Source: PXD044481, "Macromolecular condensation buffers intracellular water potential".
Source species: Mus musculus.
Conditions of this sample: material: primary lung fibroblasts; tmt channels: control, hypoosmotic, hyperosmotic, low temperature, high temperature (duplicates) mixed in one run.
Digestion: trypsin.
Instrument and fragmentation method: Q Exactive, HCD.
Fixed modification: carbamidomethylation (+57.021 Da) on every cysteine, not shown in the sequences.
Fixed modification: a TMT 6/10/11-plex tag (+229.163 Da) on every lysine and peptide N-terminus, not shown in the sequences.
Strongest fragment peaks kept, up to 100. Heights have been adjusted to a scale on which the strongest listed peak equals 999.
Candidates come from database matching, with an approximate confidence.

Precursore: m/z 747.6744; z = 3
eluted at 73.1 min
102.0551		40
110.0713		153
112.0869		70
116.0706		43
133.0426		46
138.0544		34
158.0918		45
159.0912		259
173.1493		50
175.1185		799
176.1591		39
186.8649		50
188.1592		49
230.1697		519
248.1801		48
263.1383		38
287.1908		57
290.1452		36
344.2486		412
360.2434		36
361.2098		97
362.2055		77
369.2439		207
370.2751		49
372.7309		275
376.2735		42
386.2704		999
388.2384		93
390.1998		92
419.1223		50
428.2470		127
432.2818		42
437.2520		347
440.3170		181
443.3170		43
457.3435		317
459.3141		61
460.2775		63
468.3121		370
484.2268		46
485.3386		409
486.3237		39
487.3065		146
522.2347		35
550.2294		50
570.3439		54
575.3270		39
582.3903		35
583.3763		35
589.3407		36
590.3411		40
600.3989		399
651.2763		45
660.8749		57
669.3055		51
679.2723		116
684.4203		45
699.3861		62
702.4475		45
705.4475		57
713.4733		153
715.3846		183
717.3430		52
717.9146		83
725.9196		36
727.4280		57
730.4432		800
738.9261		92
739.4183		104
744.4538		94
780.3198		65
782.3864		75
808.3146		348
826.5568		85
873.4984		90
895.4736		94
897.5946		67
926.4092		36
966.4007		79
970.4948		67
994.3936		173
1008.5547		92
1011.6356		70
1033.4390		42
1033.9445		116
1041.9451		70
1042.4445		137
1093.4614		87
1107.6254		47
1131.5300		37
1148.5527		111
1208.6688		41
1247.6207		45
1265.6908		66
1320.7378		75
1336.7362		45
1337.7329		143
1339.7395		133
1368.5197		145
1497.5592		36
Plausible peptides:
1. CCEEWVCDEPKDR, 99%
Mods: only the fixed ones; Chemical formula: C87[13C]8H147N23[15N]2O31S3; Mass error: -2.3 ppm; Bond coverage: 10 of 12; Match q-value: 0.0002; Species: Mus musculus; Measured neutral mass: 2240.001 Da
Peaks accounted for:
| m/z | ion |
|---|---|
| 102.0551 | imm. E |
| 112.0869 | imm. R-NH3 |
| 133.0426 | imm. C(cam) |
| 158.0918 | y1-NH3 |
| 159.0912 | imm. W |
| 175.1185 | y1 |
| 230.1697 | intact tag |
| 290.1452 | y2 |
| 362.2055 | a1 |
| 372.7309 | y4++ |
| 390.1998 | b1 |
| 419.1223 | internal CEE |
| 428.2470 | y5-H2O++ |
| 437.2520 | y5++ |
| 522.2347 | a2 |
| 550.2294 | b2 |
| 570.3439 | internal PKD |
| 651.2763 | a3 |
| 679.2723 | b3 |
| 699.3861 | internal DEPK |
| 727.4280 | y4-NH3 |
| 744.4538 | y4 |
| 780.3198 | a4 |
| 808.3146 | b4 |
| 873.4984 | y5 |
| 926.4092 | y12++ |
| 966.4007 | a5 |
| 994.3936 | b5 |
| 1033.9445 | b12++ |
| 1093.4614 | b6 |
| 1131.5300 | y7-NH3 |
| 1148.5527 | y7 |
| 1247.6207 | y8 |
| 1368.5197 | b8 |
| 1497.5592 | b9 |